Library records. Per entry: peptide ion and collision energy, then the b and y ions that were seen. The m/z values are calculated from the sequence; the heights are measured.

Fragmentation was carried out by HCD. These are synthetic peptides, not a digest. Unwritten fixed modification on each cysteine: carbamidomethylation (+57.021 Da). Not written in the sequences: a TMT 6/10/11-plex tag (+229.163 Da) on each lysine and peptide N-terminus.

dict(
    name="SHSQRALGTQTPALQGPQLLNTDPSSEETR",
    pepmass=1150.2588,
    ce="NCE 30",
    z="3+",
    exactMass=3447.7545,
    mz=np.array([175.1190, 276.1666, 405.2092, 413.2301, 454.2611, 505.2906, 621.2839, 648.3545, 698.8784, 782.9233, 793.8865, 805.3687, 822.3972, 825.4529, 839.4653, 886.4265, 903.4946, 920.3956, 932.0054, 1021.4432, 1027.0134, 1044.5610, 1101.1030, 1135.4862, 1157.6451, 1214.6665, 1248.5702, 1265.1904, 1295.7018, 1322.7039, 1361.6543, 1396.7494, 1586.7656, 1643.7871]),
    abundance=np.array([500, 900, 300, 200, 200, 500, 200, 500, 1600, 1800, 700, 9999, 600, 200, 2199, 400, 3999, 600, 1800, 900, 700, 1400, 1500, 2199, 1500, 700, 1600, 300, 400, 5698, 600, 900, 500, 900]),
    label=["y_1", "y_2", "y_3", "b_5++", "b_2", "b_7++", "y_5", "b_10++", "b_11++", "b_13++", "y_14++", "y_7", "y_15++", "b_5", "b_14++", "y_16++", "b_15++", "y_8", "b_16++", "y_9", "y_19++", "b_18++", "b_19++", "y_10", "b_20++", "b_21++", "y_11", "b_22++", "b_10", "b_23++", "y_12", "b_11", "y_14", "y_15"]
)

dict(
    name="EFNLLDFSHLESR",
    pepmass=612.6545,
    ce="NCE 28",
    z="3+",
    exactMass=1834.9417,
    mz=np.array([262.1510, 321.1719, 364.6879, 391.1936, 438.2221, 495.7356, 504.2776, 506.2812, 552.2776, 620.3242, 641.3365, 666.8429, 728.3686, 733.4082, 787.9062, 846.4922, 875.4370, 961.5192, 990.4639]),
    abundance=np.array([6249, 3750, 2500, 2500, 6249, 2500, 5000, 1250, 1250, 9999, 5000, 2500, 3750, 8749, 2500, 1250, 2500, 5000, 5000]),
    label=["y_2", "y_5++", "y_6++", "y_3", "y_7++", "y_8++", "y_4", "b_2", "y_9++", "b_3", "y_5", "b_9++", "y_6", "b_4", "b_11++", "b_5", "y_7", "b_6", "y_8"]
)

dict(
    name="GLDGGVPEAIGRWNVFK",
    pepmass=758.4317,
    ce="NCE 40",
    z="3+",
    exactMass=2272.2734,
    mz=np.array([287.1917, 376.2757, 400.2757, 515.3027, 523.3442, 539.8216, 568.3323, 572.3242, 622.4125, 624.8744, 629.3456, 660.3929, 676.3802, 728.4140, 736.4555, 769.4199, 773.4406, 822.9748, 825.4668, 826.4413, 851.4855, 875.9755, 879.9963, 922.5348, 937.5098, 949.5098, 954.5094, 994.0518, 1025.5465, 1135.6573, 1138.6306, 1195.6520, 1248.7415, 1319.7786, 1448.8212, 1545.8739]),
    abundance=np.array([3100, 3899, 1800, 9999, 4399, 100, 300, 900, 1600, 300, 5600, 2700, 800, 7997, 2199, 100, 3000, 200, 300, 600, 200, 300, 4699, 1999, 800, 300, 2099, 300, 1800, 500, 600, 300, 200, 400, 200, 1800]),
    label=["b_1", "y_1", "b_2", "b_3", "y_2", "y_6++", "y_7++", "b_4", "y_3", "y_8++", "b_5", "y_9++", "b_12++", "b_6", "y_4", "b_13++", "y_11++", "y_12++", "b_7", "b_14++", "y_13++", "b_15++", "y_14++", "y_5", "y_15++", "b_16++", "b_8", "y_16++", "b_9", "y_7", "b_10", "b_11", "y_8", "y_9", "y_10", "y_11"]
)